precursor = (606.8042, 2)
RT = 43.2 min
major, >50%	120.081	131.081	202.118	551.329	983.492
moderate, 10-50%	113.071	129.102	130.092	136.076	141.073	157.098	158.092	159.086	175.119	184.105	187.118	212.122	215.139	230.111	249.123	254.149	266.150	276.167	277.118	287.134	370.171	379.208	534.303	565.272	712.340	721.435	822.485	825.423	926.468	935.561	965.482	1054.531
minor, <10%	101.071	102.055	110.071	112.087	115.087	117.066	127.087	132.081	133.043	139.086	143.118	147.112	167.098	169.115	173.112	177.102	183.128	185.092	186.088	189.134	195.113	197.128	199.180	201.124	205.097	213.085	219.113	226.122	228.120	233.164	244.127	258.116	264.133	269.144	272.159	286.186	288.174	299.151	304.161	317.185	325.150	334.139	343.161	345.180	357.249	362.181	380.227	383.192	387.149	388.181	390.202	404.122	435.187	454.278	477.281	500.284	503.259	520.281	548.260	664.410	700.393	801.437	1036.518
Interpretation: [+57.0215]-TAGTLFGEGFR (possible, 60%) or something unlisted (possible, 40%)
Observed mass: 1211.594 Da
Peak labels:
102.055 imm. E
112.087 imm. R-NH3
120.081 imm. F
131.081 a1
158.092 y1-NH3
175.119 y1
177.102 FG-CO internal
197.128 TL-H2O internal
202.118 a2
205.097 FG internal
215.139 TL internal
230.111 b2
254.149 GTL-H2O internal
272.159 GTL internal
287.134 b3
334.139 FGE internal
362.181 y3-NH3
370.171 b4-H2O
379.208 y3
388.181 b4
565.272 y5
712.340 y6
825.423 y7
926.468 y8
965.482 y9-H2O
983.492 y9
1036.518 y10-H2O
1054.531 y10

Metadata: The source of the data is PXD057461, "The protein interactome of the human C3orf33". In terms of species, the sample is from Homo sapiens. Conditions of this sample: strain: U2OS; material: cells; genotype: stable expression of 3xFlag-tagged C3orf33; treatment: anti-Flag affinity purification; medium: DMEM high glucose with 10% FBS; extract: anti-Flag bead eluate (3xFlag peptide competition). Digestion protease: trypsin. Note that the instrument was Q Exactive.